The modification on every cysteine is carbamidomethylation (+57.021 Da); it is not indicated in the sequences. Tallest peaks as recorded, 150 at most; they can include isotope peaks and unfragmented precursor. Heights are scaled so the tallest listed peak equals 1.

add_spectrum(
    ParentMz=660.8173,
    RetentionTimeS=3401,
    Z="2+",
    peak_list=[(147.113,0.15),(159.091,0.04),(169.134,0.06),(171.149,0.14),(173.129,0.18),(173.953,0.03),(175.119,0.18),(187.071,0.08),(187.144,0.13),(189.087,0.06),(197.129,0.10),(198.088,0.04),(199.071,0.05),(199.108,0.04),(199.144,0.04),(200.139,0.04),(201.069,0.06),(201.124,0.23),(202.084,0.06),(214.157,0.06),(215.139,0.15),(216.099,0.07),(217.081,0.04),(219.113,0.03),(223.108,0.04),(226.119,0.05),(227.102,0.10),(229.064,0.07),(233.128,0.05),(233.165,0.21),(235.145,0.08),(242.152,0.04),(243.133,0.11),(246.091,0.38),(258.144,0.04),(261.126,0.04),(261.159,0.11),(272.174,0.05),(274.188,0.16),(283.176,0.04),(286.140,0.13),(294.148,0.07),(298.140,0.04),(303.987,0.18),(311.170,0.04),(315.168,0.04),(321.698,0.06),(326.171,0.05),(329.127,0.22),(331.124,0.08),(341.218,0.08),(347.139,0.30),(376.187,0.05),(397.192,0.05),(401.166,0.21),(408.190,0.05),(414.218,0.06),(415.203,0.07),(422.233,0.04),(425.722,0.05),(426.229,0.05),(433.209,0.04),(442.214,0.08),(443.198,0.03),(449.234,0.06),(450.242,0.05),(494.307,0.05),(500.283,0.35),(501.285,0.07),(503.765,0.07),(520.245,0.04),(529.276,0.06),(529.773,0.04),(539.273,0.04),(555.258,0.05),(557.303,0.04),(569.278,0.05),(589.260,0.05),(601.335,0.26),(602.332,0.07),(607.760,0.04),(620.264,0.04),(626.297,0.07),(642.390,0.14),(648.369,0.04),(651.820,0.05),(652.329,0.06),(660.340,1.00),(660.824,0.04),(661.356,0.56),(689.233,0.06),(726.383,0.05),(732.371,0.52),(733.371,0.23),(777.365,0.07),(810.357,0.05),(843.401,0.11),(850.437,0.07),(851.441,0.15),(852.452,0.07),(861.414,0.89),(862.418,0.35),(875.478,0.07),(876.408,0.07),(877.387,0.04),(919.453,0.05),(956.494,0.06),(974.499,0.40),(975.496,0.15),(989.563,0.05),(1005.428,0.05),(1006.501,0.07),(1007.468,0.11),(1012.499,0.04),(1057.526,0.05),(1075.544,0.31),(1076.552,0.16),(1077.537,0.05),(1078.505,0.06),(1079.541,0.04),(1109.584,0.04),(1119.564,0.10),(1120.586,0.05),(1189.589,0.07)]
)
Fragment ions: 175.12 [y1 +R]; 274.19 [y2 +V]; 500.28 [y4 +PE]; 601.34 [y5 +T]; 732.37 [y6 +M]; 861.41 [y7 +E]; 974.50 [y8 +L]; 1075.54 [y9 +T]; 1189.59 [y10 +N]; 246.09 [b2 +MN]; 347.14 [b3 +T]; 589.26 [b5 +LE]; 843.40 [y7-H2O]; 956.49 [y8-H2O]; 1057.53 [y9-H2O]; 529.28 [y9-H2O++]; 229.06 [b2-NH3]; 329.13 [b3-H2O]; 442.21 [b4-H2O]; 443.20 [b4-NH3]; 651.82 [p-H2O++]; 187.14 [internal TL-CO]; 197.13 [internal TL-H2O]; 198.09 [internal NT-H2O]; 199.11 [internal TP]; 215.14 [internal TL]; 216.10 [internal NT]; 227.10 [internal PE]; 243.13 [internal LE]; 326.17 [internal PEV]; 501.29 [y4 M+1]; 529.77 [y9-H2O++ M+1]; 733.37 [y6 M+1]; 862.42 [y7 M+1]; 975.50 [y8 M+1]; 1076.55 [y9 M+1]
Sequence: MNTLEMTPEVR, almost certain, 99%
PTMs: none
Elemental formula: C54H93N15O19S2
Precursor error: -1.0 ppm
Intensity explained: 46%
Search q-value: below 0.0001
Protein's organism: Bos taurus
Stretches of unproven order: P8-E9

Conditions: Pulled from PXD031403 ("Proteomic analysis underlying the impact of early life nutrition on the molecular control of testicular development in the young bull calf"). The biological material was derived from Bos taurus. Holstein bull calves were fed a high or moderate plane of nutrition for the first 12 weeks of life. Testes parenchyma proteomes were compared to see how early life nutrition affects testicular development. Experimental condition: material: testes parenchyma. The digesting enzyme was trypsin. Instrument: Q Exactive; fragmentation: HCD.